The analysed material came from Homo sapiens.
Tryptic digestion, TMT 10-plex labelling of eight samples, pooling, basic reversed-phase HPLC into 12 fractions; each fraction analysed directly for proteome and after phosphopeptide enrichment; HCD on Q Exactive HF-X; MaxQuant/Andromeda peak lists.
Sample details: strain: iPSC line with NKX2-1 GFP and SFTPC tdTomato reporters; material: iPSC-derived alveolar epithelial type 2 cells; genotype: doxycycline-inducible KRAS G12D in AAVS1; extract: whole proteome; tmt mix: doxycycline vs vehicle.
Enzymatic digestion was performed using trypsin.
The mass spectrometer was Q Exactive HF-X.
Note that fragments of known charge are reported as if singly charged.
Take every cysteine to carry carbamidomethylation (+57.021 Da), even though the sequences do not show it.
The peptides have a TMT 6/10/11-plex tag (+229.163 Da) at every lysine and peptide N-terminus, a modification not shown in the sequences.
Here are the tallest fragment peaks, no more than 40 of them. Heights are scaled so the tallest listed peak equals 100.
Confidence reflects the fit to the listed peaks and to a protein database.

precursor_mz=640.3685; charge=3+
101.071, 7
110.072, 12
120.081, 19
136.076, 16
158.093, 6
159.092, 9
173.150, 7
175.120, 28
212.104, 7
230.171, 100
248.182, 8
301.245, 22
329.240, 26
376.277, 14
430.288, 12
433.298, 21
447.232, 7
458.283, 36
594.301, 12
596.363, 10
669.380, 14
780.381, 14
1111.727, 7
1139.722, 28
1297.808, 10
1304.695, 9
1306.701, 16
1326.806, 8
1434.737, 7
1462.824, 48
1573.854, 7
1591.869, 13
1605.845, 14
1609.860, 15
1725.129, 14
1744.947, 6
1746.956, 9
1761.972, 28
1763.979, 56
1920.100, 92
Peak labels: 175.12 is y1 | 447.23 is y4 | 594.30 is y5 | 780.38 is y6 | 329.24 is b1 | 458.28 is b2 | 669.38 is b4 | 1139.72 is b6 | 158.09 is y1-NH3 | 301.25 is a1 | 430.29 is a2 | 1111.73 is a6 | 120.08 is Imm-F | 159.09 is Imm-W | 230.17 is cleaved tag
Proposed sequence: VEPNIKWFGNTR
Confidence in the match: almost certain, 99%
PTMs: only the fixed ones
Calculated mass: 1918.0831 Da
Matched intensity: 43%
Cleavages seen: 7 of 11
Organism: Homo sapiens